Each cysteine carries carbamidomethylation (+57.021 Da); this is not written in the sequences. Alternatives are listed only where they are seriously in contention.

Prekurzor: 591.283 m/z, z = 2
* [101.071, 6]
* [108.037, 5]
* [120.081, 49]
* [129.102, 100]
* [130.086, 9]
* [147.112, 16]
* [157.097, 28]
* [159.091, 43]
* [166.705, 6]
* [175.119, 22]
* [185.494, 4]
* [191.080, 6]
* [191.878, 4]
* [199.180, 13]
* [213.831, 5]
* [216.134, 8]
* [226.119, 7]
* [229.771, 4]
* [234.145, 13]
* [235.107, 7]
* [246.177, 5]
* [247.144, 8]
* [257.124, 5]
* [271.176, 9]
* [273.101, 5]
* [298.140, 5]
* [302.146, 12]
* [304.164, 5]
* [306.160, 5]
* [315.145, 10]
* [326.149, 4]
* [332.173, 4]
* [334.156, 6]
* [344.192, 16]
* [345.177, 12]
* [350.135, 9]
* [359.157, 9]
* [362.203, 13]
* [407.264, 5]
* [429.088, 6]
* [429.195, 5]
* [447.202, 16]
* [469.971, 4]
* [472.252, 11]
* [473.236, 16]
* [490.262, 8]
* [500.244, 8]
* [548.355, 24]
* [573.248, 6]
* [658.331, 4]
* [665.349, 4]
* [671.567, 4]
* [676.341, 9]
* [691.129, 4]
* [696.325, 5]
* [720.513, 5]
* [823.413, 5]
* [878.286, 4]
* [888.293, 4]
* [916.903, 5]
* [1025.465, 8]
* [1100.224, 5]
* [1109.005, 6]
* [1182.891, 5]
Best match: [Carbamyl]-LSDFWQQSK [0.99]
Molecular formula: C53H76N14O17
Backbone bonds with an ion: 7 of 8
From protein: Ubiquitin-associated and SH3 domain-containing protein B (UBASH3B, Q8TF42)
Observed mass: 1180.551 Da
Residues the ladder does not order: S2-D3
Interpreted peaks: 147.112 = y1; 234.145 = y2; 362.203 = y3; 490.262 = y4; 676.341 = y5; 823.413 = y6; 1025.465 = y8; 157.097 = b1; 359.157 = b3; 130.086 = y1-NH3; 344.192 = y3-H2O; 345.177 = y3-NH3; 472.252 = y4-H2O; 473.236 = y4-NH3; 658.331 = y5-H2O; 226.119 = b2-H2O; 129.102 = a1; 216.134 = a2; 257.124 = int QQ; 306.160 = int FW-CO; 315.145 = int WQ; 334.156 = int FW; 350.135 = int SDF; 101.071 = immonium Q; 120.081 = immonium F; 159.091 = immonium W

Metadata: The material is from Homo sapiens. Experimental condition: clinical group: histologically normal; time: adult; material: platelets; extract: basic reversed-phase peptide fractionation; method: basic reversed-phase fractionation, LTQ Orbitrap Velos; fraction: 20. The enzyme used for digestion was trypsin. Tandem mass spectra were obtained by HCD.